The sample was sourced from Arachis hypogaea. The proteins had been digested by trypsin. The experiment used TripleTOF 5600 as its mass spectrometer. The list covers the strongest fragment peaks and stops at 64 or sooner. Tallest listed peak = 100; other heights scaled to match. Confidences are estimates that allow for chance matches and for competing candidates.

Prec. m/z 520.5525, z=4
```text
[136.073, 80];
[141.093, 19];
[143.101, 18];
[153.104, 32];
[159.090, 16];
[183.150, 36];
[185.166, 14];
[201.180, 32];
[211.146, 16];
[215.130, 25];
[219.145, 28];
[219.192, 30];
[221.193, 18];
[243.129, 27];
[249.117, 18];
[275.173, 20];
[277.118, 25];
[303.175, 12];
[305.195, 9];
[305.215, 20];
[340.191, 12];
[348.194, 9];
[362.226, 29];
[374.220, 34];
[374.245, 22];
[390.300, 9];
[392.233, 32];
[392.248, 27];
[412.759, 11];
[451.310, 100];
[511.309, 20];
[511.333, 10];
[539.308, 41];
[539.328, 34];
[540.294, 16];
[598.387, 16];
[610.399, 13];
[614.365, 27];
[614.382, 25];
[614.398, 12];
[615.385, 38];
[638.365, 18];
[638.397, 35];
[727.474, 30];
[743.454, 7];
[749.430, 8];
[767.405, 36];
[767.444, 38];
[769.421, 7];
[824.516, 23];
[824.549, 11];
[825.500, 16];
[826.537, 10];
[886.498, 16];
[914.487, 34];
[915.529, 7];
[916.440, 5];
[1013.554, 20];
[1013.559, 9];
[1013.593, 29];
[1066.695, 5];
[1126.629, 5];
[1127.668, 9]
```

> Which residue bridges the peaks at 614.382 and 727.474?
Measured gap 113.092 versus residue mass 113.084: a match to leucine or isoleucine (L/I).

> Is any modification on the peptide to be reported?
Yes, as follows: an iTRAQ 8-plex tag on the N-terminus and an iTRAQ 8-plex tag on K12.

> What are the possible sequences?
(itraq8)-SFVEFVLEPLYK(itraq8) [firm, 99%]

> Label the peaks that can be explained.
{"y1": 451.310, "y2": 614.382, "y3": 727.474, "y4": 824.516, "y4(2+)": 412.759, "b1": 392.248, "b2": 539.308, "b5": 914.487, "b6": 1013.559, "b7": 1126.629, "a2": 511.309, "a5": 886.498, "immonium Y": 136.073}

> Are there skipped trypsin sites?
None.